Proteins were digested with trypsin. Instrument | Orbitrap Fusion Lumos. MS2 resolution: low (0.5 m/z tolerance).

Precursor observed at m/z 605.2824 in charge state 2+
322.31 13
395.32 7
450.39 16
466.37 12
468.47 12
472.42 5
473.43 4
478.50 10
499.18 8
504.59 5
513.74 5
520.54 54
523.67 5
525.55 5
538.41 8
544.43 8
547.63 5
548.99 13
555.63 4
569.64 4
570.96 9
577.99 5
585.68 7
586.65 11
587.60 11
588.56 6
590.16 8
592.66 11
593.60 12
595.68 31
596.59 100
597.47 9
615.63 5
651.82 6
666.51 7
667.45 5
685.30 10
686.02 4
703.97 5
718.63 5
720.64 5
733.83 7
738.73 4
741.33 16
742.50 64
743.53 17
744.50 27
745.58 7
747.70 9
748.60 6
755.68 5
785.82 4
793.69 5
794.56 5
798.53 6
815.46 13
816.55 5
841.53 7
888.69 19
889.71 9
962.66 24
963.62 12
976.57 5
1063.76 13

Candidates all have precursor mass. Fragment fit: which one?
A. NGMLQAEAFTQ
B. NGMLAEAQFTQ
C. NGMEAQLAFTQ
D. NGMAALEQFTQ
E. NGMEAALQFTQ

Answer: A (NGMLQAEAFTQ). Matched b and y ion counts: 11 for A, 6 for B, 6 for C, 6 for D and 5 for E.

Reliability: 99%
What each peak is: 395.32 y3+, 466.37 y4+, 544.43 b5+, 595.68 y5+, 596.59 prec-H2O++, 615.63 b6+, 666.51 y6+, 744.50 b7+, 745.58 b7+ isotope, 794.56 y7+, 798.53 b8-NH3+, 815.46 b8+, 816.55 b8+ isotope, 962.66 b9+, 963.62 b9+ isotope, 1063.76 b10+